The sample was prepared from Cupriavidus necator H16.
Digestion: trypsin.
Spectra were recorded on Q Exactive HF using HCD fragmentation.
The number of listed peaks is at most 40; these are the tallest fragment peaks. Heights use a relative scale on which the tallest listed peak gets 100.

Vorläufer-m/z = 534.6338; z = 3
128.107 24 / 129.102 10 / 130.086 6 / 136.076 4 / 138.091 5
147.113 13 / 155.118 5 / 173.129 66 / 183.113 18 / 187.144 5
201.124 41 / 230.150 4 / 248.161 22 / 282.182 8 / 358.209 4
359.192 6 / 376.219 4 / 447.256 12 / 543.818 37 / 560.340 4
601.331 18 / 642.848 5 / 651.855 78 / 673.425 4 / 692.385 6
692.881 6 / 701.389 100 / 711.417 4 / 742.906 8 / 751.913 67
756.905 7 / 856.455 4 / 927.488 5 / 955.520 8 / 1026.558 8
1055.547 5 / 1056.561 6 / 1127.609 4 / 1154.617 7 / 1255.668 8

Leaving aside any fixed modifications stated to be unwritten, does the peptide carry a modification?
Negative.

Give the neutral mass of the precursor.
In daltons, 1600.880, from (m/z − 1.00728) × 3.

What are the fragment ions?
ion	m/z
y1-H2O	129.102
y1-NH3	130.086
y1	147.113
a2	173.129
b2-H2O	183.113
b2	201.124
y2-H2O	230.150
y2	248.161
b3-H2O	282.182
y3-H2O	358.209
y3-NH3	359.192
y3	376.219
y4	447.256
y10²⁺	543.818
y5	560.340
y11²⁺	601.331
y12-H2O²⁺	642.848
y12²⁺	651.855
y6	673.425
y13-H2O²⁺	692.385
y13-NH3²⁺	692.881
y13²⁺	701.389
y14-H2O²⁺	742.906
y14²⁺	751.913

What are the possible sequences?
1) VTVTDGRAELLAQTK (99%)

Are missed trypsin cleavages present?
Cleavage was missed after R7, for a total of 1.

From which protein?
sulfate adenylyltransferase (cysN1, Q0K7F0), residues 125 to 139.

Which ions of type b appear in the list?
b2.